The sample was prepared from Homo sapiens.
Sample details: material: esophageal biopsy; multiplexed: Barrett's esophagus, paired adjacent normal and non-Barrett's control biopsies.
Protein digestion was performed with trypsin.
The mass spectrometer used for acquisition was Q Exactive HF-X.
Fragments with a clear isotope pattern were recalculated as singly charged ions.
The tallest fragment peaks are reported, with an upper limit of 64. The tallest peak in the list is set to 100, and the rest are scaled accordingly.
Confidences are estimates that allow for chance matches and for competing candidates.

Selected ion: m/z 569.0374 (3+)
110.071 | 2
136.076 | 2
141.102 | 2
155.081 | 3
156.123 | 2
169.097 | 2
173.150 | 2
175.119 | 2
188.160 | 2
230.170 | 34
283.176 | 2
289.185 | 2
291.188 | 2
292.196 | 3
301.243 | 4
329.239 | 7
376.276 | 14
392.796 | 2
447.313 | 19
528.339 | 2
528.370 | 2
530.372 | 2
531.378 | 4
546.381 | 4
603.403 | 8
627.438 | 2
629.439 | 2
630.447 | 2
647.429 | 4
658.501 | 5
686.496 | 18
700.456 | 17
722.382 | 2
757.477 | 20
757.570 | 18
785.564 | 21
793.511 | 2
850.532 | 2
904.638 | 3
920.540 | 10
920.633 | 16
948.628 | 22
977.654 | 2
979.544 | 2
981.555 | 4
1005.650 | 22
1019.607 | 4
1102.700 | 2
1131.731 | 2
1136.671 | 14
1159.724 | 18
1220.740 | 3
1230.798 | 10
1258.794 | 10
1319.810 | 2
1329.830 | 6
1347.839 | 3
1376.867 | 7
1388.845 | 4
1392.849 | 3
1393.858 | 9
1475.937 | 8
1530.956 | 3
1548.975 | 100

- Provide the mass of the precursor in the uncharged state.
  That works out to 1704.090 Da: (m/z − 1.00728) × 3.

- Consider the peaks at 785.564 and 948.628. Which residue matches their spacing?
  Observed difference: 163.064. Matching residue: tyrosine (Y). Residue mass: 163.063.

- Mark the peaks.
  376.276  y1
447.313  y2
546.381  y3
603.403  y4
700.456  y5
757.477  y6
920.540  y7
1019.607  y8
1376.867  y9
329.239  b1
686.496  b2
785.564  b3
948.628  b4
1005.650  b5
1102.700  b6
1159.724  b7
1258.794  b8
1329.830  b9
528.370  y3-H2O
301.243  a1
658.501  a2
757.570  a3
920.633  a4
977.654  a5
1131.731  a7
1230.798  a8
155.081  internal GP
136.076  Imm-Y
230.170  cleaved tag

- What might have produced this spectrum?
  [TMT6plex]-VK[TMT6plex]VYGPGVAK[TMT6plex] [secure]

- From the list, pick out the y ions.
  y1, y2, y3, y4, y5, y6, y7, y8 and y9.

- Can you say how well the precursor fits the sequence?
  By calculation the m/z is 569.0375, which means an error of -0.2 ppm.

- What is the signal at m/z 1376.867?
  What appears at m/z 1376.867 is y9, namely the last 9 residues (KVYGPGVAK), charge 1+.

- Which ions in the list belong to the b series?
  b1, b2, b3, b4, b5, b6, b7, b8 and b9.